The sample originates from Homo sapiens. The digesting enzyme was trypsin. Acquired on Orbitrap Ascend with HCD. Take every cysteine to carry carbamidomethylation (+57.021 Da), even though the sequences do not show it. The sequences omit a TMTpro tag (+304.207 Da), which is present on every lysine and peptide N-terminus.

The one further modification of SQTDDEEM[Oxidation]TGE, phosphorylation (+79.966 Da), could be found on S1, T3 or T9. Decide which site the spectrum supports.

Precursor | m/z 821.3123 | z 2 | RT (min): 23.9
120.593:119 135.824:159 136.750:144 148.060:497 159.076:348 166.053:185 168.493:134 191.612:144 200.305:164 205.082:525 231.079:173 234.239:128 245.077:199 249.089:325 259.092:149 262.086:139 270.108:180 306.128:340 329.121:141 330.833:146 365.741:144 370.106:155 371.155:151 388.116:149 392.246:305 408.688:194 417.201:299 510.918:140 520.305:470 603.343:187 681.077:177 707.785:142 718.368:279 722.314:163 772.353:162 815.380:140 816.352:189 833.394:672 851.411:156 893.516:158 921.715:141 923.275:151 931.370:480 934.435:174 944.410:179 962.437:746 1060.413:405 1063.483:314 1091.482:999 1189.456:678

With the modification at T3, the peptide reads SQT[Phospho]DDEEM[Oxidation]TGE. On the basis of b1 at 392.246 and b2 at 520.305, the site that fits is T3, not S1. Supporting ion data: b5 at 931.370, b6 at 1060.413 and b7 at 1189.456. Fit: T3, not T9.

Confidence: confident, 99%
Ions assigned: 148.060 = y1, 159.076 = int TG, 205.082 = y2, 231.079 = int M[Oxidation]T-H2O, 245.077 = int DE, 249.089 = int M[Oxidation]T, 259.092 = int EE, 306.128 = y3, 392.246 = b1, 520.305 = b2, 603.343 = b3-H3PO4, 718.368 = b4-H3PO4, 816.352 = b4, 833.394 = b5-H3PO4, 931.370 = b5, 962.437 = b6-H3PO4, 1060.413 = b6, 1091.482 = b7-H3PO4, 1189.456 = b7